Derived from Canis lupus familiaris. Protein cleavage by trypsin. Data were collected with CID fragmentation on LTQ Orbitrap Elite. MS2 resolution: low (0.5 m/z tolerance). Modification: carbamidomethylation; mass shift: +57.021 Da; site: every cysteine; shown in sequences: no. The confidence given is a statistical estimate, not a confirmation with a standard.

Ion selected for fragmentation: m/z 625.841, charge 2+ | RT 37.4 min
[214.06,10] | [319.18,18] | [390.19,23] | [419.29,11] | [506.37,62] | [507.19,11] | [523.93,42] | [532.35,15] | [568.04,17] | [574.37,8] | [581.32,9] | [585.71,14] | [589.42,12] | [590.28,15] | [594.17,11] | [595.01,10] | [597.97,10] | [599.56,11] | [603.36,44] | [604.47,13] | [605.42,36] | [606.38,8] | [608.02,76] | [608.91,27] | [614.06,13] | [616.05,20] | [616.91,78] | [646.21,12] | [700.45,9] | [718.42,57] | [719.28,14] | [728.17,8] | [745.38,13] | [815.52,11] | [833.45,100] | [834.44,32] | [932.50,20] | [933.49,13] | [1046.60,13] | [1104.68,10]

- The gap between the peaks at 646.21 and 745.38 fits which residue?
  The observed gap, 99.17, agrees with the residue mass of valine (V), 99.07.

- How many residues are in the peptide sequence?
  12 residues long.

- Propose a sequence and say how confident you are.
  GFNVDLVSGKSK
ID confidence: confident, 99%
Not ruled out: none in contention

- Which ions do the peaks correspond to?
  b3 (319.18), a4 (390.19), y4 (419.29), y5 (506.37), y5+i (507.19), y10^2 (523.93), y6 (605.42), y6+i (606.38), p-H2O^2 (616.91), b6 (646.21), y7-H2O (700.45), y7 (718.42), y7+i (719.28), b7 (745.38), y8-H2O or b8-NH3 (815.52), y8 (833.45), y8+i (834.44), y9 (932.50), y9+i (933.49), y10 (1046.60), b11 (1104.68)

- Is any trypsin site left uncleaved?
  It contains 1, located after K10.

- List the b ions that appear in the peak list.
  b3, b6, b7 and b11.

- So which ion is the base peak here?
  The peak at m/z 833.45 comes from y8, that is, the last 8 residues (DLVSGKSK), charge 1+.

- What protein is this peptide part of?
  Galectin (A0A8C0PTM7), residues 317 to 328; it is shared, with other genes numbering 10.